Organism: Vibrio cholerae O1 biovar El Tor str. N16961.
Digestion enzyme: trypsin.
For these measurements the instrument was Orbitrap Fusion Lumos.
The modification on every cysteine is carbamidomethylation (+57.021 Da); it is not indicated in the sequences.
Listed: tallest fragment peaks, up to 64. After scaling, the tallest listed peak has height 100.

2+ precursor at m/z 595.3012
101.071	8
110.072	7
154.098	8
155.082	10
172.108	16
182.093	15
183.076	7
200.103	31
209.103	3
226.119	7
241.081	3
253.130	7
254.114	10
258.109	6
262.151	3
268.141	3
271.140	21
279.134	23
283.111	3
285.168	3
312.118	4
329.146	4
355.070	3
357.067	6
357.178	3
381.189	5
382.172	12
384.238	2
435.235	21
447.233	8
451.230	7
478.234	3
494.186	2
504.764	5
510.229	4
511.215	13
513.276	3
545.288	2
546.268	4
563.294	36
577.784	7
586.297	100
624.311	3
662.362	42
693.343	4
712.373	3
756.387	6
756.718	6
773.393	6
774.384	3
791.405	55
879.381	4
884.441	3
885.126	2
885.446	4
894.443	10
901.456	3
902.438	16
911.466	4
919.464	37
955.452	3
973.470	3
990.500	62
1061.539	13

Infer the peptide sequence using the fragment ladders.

With m/z 595.3012 and charge 2+, the precursor has a neutral mass of 1188.588 Da.

y ions read from the C-terminal end; the starting point is water plus a proton (19.018):
y2 279.134: +260.116 = a gap (could be L/I + M(+15.99), or P + Y, in either order)
y3 435.235: +156.101 = R
y4 563.294: +128.059 = Q
y5 662.362: +99.068 = V
y6 791.405: +129.043 = E
y7 919.464: +128.059 = Q
y8 990.500: +71.036 = A
y9 1061.539: +71.039 = A
Final y -> MH+: 128.06 = Q

From the N-terminus, the b series, with one proton (1.007) as its origin:
b2 200.103: +199.096 = a gap (could be A + Q, in either order)
b3 271.140: +71.037 = A
b? 911.466: +640.326 = an unread stretch
Mass difference, last b ion to MH+ minus H2O: 260.12 = a gap (could be L/I + M(+15.99), or P + Y, in either order)

Partial sequence: QAAQEVQR<260.116>.

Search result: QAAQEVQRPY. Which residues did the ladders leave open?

Gap 260.116 -> PY (260.116)
Total: 1188.589 Da calculated, 1188.588 Da from the precursor.

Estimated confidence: 99%
Fragment annotation: 586.30 = precursor-H2O++; 990.50 = y8; 791.41 = y6; 662.36 = y5; 919.46 = y7; 563.29 = y4; 200.10 = b2; 279.13 = y2; 435.24 = y3; 271.14 = b3; 172.11 = a2; 902.44 = y7-NH3; 182.09 = b2-H2O; 511.22 = b5-NH3; 1061.54 = y9; 382.17 = b4-NH3; 254.11 = b3-NH3; 894.44 = b8-NH3; 447.23 = b8-H2O++; 101.07 = a1; 183.08 = b2-NH3; 451.23 = y7-H2O++; 253.13 = b3-H2O; 258.11 = internal-QE; 773.39 = y6-H2O; 504.76 = b9++; 381.19 = b4-H2O; 329.15 = internal-AQE; 546.27 = y4-NH3; 911.47 = b8; 510.23 = b5-H2O; 513.28 = internal-EVQR; 774.38 = y6-NH3; 901.46 = y7-H2O; 285.17 = internal-QR; 357.18 = internal-QEV; 973.47 = y8-NH3; 384.24 = internal-VQR